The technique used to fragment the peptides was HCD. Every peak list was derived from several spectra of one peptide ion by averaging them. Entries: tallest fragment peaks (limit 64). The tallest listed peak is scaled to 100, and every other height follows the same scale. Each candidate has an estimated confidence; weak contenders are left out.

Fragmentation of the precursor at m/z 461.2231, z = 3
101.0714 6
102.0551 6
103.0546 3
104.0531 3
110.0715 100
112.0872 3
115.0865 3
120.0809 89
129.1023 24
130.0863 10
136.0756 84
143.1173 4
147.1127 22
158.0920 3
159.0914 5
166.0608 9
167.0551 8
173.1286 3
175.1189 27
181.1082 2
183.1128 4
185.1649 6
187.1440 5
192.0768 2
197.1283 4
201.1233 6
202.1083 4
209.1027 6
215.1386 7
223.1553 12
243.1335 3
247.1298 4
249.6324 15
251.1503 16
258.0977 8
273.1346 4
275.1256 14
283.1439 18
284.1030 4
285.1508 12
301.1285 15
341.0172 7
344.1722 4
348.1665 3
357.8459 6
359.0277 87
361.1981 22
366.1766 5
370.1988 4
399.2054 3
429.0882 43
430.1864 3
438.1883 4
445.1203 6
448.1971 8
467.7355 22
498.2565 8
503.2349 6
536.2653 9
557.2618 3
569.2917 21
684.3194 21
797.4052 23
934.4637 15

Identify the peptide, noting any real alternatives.
FYHHLDAHWR
ID confidence: 0.99

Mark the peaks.
imm H	110.07
imm R-NH3	112.09
imm F	120.08
imm Y	136.08
y(1)-NH3	158.09
imm W	159.09
y(1)	175.12
internal AH-CO	181.11
internal AH	209.10
internal HL-CO	223.16
internal HH-CO	247.13
y(3)++	249.63
internal HL	251.15
internal YH-CO	273.13
internal HH	275.13
a(2)	283.14
y(4)++	285.15
internal YH	301.13
y(2)-NH3	344.17
y(8)+++	357.85
y(2)	361.20
internal HLD	366.18
y(6)++	399.21
b(3)-H2O	430.19
internal YHH	438.19
b(3)	448.20
y(7)++	467.74
y(3)	498.26
internal HHLD	503.23
y(8)++	536.27
y(4)	569.29
y(5)	684.32
y(6)	797.41
y(7)	934.46